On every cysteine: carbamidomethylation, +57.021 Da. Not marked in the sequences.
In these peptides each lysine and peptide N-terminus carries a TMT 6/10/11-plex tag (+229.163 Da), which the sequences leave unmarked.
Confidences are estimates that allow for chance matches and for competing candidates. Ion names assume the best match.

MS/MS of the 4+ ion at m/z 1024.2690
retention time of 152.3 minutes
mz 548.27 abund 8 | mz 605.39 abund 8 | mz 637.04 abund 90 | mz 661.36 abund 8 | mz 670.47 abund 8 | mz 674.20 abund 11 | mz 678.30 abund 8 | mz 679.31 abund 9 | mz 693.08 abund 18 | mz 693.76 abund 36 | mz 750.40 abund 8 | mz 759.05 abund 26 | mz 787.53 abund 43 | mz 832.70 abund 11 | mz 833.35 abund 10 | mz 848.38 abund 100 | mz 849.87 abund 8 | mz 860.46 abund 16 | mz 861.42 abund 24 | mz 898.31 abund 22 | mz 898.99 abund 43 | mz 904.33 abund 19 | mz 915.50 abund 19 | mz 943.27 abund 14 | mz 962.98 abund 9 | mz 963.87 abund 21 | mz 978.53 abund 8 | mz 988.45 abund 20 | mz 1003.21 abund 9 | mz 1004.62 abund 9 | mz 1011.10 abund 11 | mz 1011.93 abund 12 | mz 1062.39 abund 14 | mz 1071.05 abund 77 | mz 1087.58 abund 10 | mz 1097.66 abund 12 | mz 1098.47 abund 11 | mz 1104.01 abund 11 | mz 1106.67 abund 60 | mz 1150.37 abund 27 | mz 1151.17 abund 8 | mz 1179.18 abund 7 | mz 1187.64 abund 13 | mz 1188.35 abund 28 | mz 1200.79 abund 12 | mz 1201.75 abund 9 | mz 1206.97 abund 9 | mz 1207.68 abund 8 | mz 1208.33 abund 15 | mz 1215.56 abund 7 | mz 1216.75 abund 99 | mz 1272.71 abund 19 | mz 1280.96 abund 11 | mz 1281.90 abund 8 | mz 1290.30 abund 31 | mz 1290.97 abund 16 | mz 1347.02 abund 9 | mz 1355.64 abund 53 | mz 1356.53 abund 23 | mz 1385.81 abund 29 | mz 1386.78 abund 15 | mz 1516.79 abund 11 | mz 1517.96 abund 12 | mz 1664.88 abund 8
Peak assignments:
m/z 661.36: y4
m/z 848.38: y13 2+
m/z 1071.05: y17 2+
m/z 1355.64: y22 2+
m/z 787.53: b5
m/z 915.50: b7 +GA
m/z 1087.58: b9 +GD
m/z 1215.56: b10 +Q
m/z 1272.71: b11 +G
m/z 637.04: b11 2+
m/z 1385.81: b12 +I
m/z 1516.79: b13 +M
m/z 1150.37: b20 2+
m/z 1200.79: b21 2+ +T
m/z 1280.96: y21-H2O 2+
m/z 1187.64: y19 2+ or a10
m/z 1386.78: b12 13C
m/z 1517.96: b13 13C
Peptide candidates:
* AEEDIGAGDQGIMFGYATNETPELM(ox)PLSHLLATK [0.98]
Mods: oxidation on M25; Calculated monoisotopic mass: 4093.0430 Da; Error: +1.0 ppm; Cleavages seen: 11 of 33; Protein match: S-adenosylmethionine synthase (PAPYR_3833, A0ABQ8UNS9); Species: Paratrimastix pyriformis; Measured neutral mass: 4093.047 Da; Order taken from the database: A1-I5, G6-A7, G8-D9, F14-A17, T18-E20, P22-L30, L31-K34

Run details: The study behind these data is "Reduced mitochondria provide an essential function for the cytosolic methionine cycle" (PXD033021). Species of origin: Paratrimastix pyriformis. Conditions of this sample: material: cells; tmt channels: differential centrifugation subcellular fractions (LOPIT). The proteins had been digested by trypsin. Tandem mass spectra were obtained on Orbitrap Fusion by means of CID fragmentation. Fragments were measured at unit resolution, so match them within 0.5 m/z.